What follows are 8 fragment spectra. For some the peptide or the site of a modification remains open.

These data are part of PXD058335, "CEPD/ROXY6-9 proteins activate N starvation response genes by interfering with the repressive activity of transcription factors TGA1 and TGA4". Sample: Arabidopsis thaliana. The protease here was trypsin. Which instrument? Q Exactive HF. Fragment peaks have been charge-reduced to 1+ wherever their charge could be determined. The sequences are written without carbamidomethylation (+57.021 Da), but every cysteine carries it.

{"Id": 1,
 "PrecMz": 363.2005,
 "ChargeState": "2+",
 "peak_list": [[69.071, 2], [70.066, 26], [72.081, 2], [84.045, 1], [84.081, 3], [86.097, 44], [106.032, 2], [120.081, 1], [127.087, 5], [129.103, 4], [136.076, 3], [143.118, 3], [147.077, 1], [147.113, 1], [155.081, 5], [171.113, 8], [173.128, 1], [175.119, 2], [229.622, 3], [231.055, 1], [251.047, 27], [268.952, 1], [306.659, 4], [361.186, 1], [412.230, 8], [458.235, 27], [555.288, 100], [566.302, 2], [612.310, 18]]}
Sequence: IGPPS(fo)AR [highly likely, 85%]
Assigned peaks: 175.119 y1 +R; 361.186 y3 +S(fo)A; 458.235 y4 +P; 229.622 y4^2; 555.288 y5 +P; 612.310 y6 +G; 306.659 y6^2; 171.113 b2 +IG; 143.118 a2; 127.087 internal GP-CO; 155.081 internal GP; 70.066 imm. P; 86.097 imm. L/I

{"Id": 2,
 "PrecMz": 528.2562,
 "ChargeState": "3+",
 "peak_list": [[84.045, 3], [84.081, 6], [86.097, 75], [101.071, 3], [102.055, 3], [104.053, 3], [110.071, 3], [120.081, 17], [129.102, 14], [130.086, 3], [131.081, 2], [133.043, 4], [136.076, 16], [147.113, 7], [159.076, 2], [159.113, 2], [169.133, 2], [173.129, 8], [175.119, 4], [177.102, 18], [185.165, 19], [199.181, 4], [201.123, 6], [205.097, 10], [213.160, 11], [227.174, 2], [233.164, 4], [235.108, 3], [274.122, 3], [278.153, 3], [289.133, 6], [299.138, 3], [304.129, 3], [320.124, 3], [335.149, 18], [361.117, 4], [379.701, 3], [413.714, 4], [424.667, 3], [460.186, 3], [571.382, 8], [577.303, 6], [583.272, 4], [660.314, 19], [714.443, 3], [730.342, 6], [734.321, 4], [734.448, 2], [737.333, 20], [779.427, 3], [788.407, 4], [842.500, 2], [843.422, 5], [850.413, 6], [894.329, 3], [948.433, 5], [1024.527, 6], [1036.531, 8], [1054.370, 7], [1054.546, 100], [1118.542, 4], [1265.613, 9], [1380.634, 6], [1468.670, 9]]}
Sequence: LSDFGLCKPLDCR via the M+2 peak [almost certain, 99%]
Assigned peaks: 175.119 y1 +R; 335.149 y2 +C; 660.314 y5 +PLD; 788.407 y6 +K; 948.433 y7 +C; 1118.542 y9 +GL; 1265.613 y10 +F; 1380.634 y11 +D; 201.123 b2 +LS; 173.129 a2; 320.124 internal DFG; 84.081 imm. K-NH3; 86.097 imm. L/I; 120.081 imm. F; 133.043 imm. C(cam)

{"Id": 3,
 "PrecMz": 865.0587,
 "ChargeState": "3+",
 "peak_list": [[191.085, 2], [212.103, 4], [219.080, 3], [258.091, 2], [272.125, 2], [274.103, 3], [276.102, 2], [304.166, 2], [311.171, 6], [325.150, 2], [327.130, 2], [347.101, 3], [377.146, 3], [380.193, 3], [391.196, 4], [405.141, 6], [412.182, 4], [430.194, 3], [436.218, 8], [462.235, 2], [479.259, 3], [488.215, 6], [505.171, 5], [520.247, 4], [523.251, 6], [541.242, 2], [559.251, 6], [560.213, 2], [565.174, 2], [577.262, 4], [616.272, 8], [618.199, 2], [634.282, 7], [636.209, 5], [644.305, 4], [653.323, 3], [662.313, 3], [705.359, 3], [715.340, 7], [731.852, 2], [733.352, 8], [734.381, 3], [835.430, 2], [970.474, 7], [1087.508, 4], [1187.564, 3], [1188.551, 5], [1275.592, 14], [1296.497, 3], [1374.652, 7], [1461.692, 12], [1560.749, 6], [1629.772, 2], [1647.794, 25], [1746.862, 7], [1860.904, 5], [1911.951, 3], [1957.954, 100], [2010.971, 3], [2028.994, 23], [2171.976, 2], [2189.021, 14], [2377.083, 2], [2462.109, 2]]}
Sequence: MSGECAPNVSVSVSTS(fo)HTTISGGGSR [highly likely, 85%]
Assigned peaks: 520.247 y6; 734.381 y8 +TI; 835.430 y9 +T; 1087.508 y11 +S(fo)H; 1188.551 y12 +T; 1275.592 y13 +S; 1374.652 y14 +V; 1461.692 y15 +S; 1560.749 y16 +V; 1647.794 y17 +S; 1746.862 y18 +V; 1860.904 y19 +N; 1957.954 y20 +P; 2028.994 y21 +A; 2189.021 y22 +C; 2462.109 y25 +SGE; 219.080 b2 +MS; 276.102 b3 +G; 405.141 b4 +E; 565.174 b5 +C; 636.209 b6 +A; 1629.772 y17-H2O; 970.474 y20-H2O^2; 2010.971 y21-H2O; 2171.976 y22-NH3; 258.091 b3-H2O; 618.199 b6-H2O; 191.085 a2; 377.146 a4; 212.103 internal PN; 274.103 internal SGE; 311.171 internal PNV; 347.101 internal GEC

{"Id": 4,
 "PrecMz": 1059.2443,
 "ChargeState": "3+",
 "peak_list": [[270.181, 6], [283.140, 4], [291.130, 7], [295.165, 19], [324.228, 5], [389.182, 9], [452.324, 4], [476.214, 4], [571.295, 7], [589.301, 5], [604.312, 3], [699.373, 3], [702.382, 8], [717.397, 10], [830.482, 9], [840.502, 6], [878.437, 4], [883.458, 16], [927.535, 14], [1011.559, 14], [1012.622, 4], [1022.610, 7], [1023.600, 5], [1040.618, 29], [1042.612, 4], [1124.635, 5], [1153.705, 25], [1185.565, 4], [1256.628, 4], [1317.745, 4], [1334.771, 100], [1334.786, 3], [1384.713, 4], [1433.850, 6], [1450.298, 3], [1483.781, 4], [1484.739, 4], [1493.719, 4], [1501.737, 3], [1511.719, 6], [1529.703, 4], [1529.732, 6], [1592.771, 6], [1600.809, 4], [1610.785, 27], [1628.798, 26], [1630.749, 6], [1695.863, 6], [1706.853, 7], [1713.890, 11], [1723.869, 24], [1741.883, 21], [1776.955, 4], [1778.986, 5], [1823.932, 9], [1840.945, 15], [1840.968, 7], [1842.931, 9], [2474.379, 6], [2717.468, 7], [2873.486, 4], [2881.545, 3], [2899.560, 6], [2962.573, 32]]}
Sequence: LVGSTNEVM(ox)SLHLSGSLVPLIKPYQSILY via the M+1 peak [more likely than not, 80%]; else LVGSTNEVMSLH(ox)LSGSLVPLIKPYQSILY via the M+1 peak [less likely, 5%]
Localization is not certain.
Assigned peaks for the first candidate: 295.165 y2 +LY; 883.458 y7; 1011.559 y8 +K; 1124.635 y9 +I; 1334.771 y11 +PL; 1433.850 y12 +V; 2474.379 y22; 2717.468 y24 +NE; 2962.573 y27 +GST; 270.181 b3 +LVG; 1484.739 b14; 1628.798 b16 +GS; 1741.883 b17 +L; 1840.945 b18 +V; 1317.745 y11-NH3; 1610.785 b16-H2O; 1723.869 b17-H2O; 1776.955 b18-CH4SO; 1823.932 b18-NH3; 1600.809 a16; 1713.890 a17; 324.228 internal PLI; 389.182 internal PYQ; 452.324 internal PLIK; 476.214 internal PYQS; 589.301 internal PYQSI; 702.382 internal PYQSIL

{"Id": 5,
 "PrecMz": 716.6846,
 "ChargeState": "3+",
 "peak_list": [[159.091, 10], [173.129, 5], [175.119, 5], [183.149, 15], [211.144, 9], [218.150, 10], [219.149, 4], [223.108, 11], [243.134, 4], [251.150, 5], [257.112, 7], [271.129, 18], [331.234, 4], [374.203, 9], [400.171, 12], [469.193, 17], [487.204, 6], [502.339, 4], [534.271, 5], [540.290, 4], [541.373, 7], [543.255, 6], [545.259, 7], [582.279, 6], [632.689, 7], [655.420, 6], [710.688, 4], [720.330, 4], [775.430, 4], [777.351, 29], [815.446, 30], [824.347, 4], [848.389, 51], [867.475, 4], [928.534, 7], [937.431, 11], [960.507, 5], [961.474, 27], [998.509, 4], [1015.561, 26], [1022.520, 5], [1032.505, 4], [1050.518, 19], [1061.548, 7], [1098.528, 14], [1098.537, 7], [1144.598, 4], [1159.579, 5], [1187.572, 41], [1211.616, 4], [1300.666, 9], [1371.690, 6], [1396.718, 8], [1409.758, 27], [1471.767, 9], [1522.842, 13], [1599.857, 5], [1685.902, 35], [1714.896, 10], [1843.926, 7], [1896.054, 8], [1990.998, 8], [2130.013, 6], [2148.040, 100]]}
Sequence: (fo)-EFEDKFLLHLAGGEGSGWK [highly likely, 85%]
Assigned peaks: 534.271 y5; 720.330 y7 +GE; 777.351 y8 +G; 848.389 y9 +A; 961.474 y10 +L; 1098.528 y11 +H; 1211.616 y12 +L; 1471.767 y14 +FL; 1599.857 y15 +K; 1714.896 y16 +D; 1843.926 y17 +E; 1990.998 y18 +F; 824.347 b6; 937.431 b7 +L; 1050.518 b8 +L; 1187.572 b9 +H; 1300.666 b10 +L; 1371.690 b11 +A; 1032.505 b8-H2O; 1022.520 a8; 1159.579 a9; 710.688 precursor-H2O^3; 2148.040 precursor; 502.339 internal KFLL; 159.091 imm. W

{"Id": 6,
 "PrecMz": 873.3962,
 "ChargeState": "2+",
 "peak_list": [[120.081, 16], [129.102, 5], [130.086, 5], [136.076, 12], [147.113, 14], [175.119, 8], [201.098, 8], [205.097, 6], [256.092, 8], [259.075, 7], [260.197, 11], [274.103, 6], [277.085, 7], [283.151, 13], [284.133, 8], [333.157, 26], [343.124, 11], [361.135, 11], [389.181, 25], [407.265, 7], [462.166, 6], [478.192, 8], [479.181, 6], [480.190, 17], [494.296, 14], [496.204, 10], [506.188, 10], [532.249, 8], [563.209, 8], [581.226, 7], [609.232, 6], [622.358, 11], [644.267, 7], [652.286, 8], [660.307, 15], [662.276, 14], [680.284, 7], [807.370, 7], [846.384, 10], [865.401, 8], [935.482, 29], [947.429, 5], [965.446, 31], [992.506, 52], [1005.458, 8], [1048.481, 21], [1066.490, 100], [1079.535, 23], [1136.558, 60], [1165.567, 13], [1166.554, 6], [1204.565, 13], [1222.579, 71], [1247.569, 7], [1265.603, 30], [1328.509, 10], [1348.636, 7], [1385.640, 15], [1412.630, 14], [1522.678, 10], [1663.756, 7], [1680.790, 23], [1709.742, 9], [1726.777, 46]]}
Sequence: FGQM(ox)EGSGPSEQSFIK via the M+1 peak [almost certain, 99%]
Assigned peaks: 147.113 y1 +K; 260.197 y2 +I; 407.265 y3 +F; 494.296 y4 +S; 622.358 y5 +Q; 935.482 y8 +PSE; 992.506 y9 +G; 1079.535 y10 +S; 1136.558 y11 +G; 1265.603 y12 +E; 1412.630 y13 +M(ox); 205.097 b2 +FG; 333.157 b3 +Q; 480.190 b4 +M(ox); 609.232 b5 +E; 129.102 y1-H2O; 130.086 y1-NH3; 1348.636 y13-CH4SO; 1522.678 y14-H2O; 256.092 internal EGS-H2O; 274.103 internal EGS; 462.166 internal GQM(ox)E; 120.081 imm. F

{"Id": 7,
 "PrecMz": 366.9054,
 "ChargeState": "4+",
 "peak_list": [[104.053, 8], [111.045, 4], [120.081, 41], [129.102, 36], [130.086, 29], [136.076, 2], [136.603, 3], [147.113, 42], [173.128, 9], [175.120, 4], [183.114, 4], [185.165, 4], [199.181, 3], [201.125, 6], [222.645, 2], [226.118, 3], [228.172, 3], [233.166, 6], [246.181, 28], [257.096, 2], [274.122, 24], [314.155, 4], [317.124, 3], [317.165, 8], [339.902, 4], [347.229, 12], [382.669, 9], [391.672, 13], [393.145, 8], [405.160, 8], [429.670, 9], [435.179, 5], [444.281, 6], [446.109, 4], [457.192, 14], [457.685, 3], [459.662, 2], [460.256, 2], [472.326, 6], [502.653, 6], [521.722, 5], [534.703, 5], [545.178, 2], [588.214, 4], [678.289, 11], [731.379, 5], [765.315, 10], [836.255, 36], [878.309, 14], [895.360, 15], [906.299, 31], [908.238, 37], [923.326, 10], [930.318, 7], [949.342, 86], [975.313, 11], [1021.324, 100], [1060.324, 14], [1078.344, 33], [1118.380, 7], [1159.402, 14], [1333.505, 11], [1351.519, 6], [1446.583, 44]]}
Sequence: ICMFMANDPTVK + a calcium ion in place of two protons (+37.947 Da) (site open) [highly likely, 90%]
Assigned peaks: 147.113 y1 +K; 246.181 y2 +V; 347.229 y3 +T; 444.281 y4 +P; 222.645 y4^2; 391.672 y7^2 +AND(ca); 457.192 y8^2 +M; 1351.519 y11 +CMF; 274.122 b2 +IC; 405.160 b3 +M; 1021.324 b8; 1118.380 b9 +P; 129.102 y1-H2O; 130.086 y1-NH3; 228.172 y2-H2O; 765.315 y7-NH3; 382.669 y7-H2O^2; 895.360 y8-H2O; 521.722 y9-H2O^2; 1333.505 y11-H2O; 173.128 internal TV-CO; 183.114 internal TV-H2O; 201.125 internal TV; 104.053 imm. M; 120.081 imm. F

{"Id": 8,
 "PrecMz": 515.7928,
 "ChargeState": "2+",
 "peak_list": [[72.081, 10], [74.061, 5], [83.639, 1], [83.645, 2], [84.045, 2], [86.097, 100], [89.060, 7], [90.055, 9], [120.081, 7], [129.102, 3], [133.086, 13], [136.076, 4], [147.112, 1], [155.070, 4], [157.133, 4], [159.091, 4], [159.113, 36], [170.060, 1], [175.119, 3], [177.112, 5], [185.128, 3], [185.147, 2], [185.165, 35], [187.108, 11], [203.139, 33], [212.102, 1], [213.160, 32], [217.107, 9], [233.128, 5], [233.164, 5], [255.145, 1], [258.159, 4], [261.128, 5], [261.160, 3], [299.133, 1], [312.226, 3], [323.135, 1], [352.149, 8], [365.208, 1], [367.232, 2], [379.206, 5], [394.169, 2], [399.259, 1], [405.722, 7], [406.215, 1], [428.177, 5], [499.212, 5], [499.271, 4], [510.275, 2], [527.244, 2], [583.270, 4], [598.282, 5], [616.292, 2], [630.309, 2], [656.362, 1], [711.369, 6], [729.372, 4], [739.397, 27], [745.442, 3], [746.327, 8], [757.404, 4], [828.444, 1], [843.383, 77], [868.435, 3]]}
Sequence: LVVST(fo)QTALA [more likely than not, 70%]; else LVVS(fo)TQTALA [less likely, 10%]; else LVVSTQT(fo)ALA [less likely, 5%]
Localization is not certain.
Assigned peaks for the first candidate: 90.055 y1 +A; 203.139 y2 +L; 213.160 b2 +LV; 312.226 b3 +V; 399.259 b4 +S; 656.362 b6 +T(fo)Q; 757.404 b7 +T; 828.444 b8 +A; 185.128 y2-H2O; 739.397 b7-H2O; 185.165 a2; 159.113 internal VS-CO; 187.108 internal VS; 72.081 imm. V; 74.061 imm. T; 84.045 imm. Q-NH3; 86.097 imm. L/I